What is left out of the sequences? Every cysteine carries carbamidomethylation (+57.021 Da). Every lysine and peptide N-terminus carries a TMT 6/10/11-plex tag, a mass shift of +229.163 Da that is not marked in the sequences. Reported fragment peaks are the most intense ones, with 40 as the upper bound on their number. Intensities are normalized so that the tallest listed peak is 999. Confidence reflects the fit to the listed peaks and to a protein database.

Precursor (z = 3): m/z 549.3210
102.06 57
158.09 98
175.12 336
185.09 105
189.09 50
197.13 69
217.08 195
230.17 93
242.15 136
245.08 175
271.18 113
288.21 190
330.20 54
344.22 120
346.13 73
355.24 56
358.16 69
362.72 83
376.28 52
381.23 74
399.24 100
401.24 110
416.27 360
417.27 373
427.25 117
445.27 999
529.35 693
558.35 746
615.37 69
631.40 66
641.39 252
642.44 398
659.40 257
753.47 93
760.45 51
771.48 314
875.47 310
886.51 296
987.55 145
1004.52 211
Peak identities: 175.12 (y1 +R) | 288.21 (y2 +I) | 416.27 (y3 +Q) | 529.35 (y4 +L) | 642.44 (y5 +L) | 771.48 (y6 +E) | 886.51 (y7 +D) | 987.55 (y8 +T) | 344.22 (b2 +GG) | 445.27 (b3 +T) | 558.35 (b4 +L) | 659.40 (b5 +T) | 760.45 (b6 +T) | 875.47 (b7 +D) | 1004.52 (b8 +E) | 158.09 (y1-NH3) | 271.18 (y2-NH3) | 399.24 (y3-NH3) | 753.47 (y6-H2O) | 427.25 (b3-H2O) | 641.39 (b5-H2O) | 417.27 (a3) | 631.40 (a5) | 189.09 (internal TD-CO) | 217.08 (internal TD) | 242.15 (internal LQ) | 245.08 (internal DE) | 346.13 (internal TDE) | 355.24 (internal LLQ) | 358.16 (internal DEL) | 102.06 (Imm-E) | 230.17 (whole tag)
Peptide candidates:
1. GGTLTTDELLQIR (0.99)
Modifications: only the fixed ones; Precursor error: +9.8 ppm; Bonds covered: 11 of 12; Protein match: Endonuclease MutS2 (mutS2, B8G0M9); Position in protein: 83-95; Protein's organism: Desulfitobacterium hafniense; Precursor neutral mass: 1644.941 Da

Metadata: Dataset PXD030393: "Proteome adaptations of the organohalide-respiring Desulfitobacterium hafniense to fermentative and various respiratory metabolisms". Sample: Desulfitobacterium hafniense DCB-2. Experimental condition: strain: DCB-2; material: cells; extract: OFF-Gel peptide fraction; fraction: 01. Proteins were cut into peptides with trypsin. Run on Orbitrap Fusion Lumos, fragmented with HCD.